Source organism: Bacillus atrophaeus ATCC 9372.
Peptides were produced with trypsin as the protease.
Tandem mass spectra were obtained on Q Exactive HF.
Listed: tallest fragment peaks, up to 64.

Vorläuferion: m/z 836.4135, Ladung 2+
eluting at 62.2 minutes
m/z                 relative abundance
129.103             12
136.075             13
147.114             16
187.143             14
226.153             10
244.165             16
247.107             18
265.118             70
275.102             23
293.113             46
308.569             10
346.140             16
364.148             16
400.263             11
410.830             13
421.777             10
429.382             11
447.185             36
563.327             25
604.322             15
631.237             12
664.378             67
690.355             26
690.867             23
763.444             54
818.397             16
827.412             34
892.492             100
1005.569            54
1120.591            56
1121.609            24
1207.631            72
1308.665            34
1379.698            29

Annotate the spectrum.
m/z 147.11: y1 +K
m/z 244.17: y2 +P
m/z 400.26: y3 +R
m/z 563.33: y4 +Y
m/z 664.38: y5 +T
m/z 763.44: y6 +V
m/z 892.49: y7 +E
m/z 1005.57: y8 +I
m/z 1120.59: y9 +D
m/z 1207.63: y10 +S
m/z 604.32: y10(2+)
m/z 1308.67: y11 +T
m/z 1379.70: y12 +A
m/z 690.36: y12(2+)
m/z 293.11: b2 +EY
m/z 364.15: b3 +A
m/z 129.10: y1-18
m/z 226.15: y2-18
m/z 275.10: b2-18
m/z 346.14: b3-18
m/z 447.19: b4-18
m/z 265.12: a2
m/z 827.41: precursor-18(2+)
m/z 136.08: imm. Y

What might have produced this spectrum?
EYATSDIEVTYRPK
Match confidence: confident